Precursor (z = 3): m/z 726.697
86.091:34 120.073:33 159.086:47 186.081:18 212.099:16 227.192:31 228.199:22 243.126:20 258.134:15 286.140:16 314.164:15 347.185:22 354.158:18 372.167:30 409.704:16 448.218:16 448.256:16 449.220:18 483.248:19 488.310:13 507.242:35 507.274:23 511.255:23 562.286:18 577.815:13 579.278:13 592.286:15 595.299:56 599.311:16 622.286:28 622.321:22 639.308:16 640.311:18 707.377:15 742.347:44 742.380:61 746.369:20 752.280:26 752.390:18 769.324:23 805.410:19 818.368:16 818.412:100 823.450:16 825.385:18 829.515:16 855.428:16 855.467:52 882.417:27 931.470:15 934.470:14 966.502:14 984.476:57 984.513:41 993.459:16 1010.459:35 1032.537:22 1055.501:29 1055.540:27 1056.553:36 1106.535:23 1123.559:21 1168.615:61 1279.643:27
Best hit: ANWPENGLQLAEIFFTAEK
Reliability: almost certain
Calculated mass: 2177.0793 Da
Bond coverage: 10 of 18
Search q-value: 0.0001
Order taken from the database: A1-W3, E5-G7, F15-K19
Peak assignments: 354.158 = b3-H2O, 372.167 = b3, 511.255 = int. PENGL, 595.299 = y5, 639.308 = int. PENGLQ, 742.380 = y6, 769.324 = b7, 855.428 = y15^2, 855.467 = y7, 882.417 = b8, 966.502 = y8-H2O, 984.513 = y8, 993.459 = b9-NH3, 1010.459 = b9, 1055.540 = y9, 1106.535 = b10-NH3, 1123.559 = b10, 1168.615 = y10, 1279.643 = y11-NH3

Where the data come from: The sample under study is from Homo sapiens. The digest was prepared with trypsin. The instrument in this experiment was TripleTOF 5600.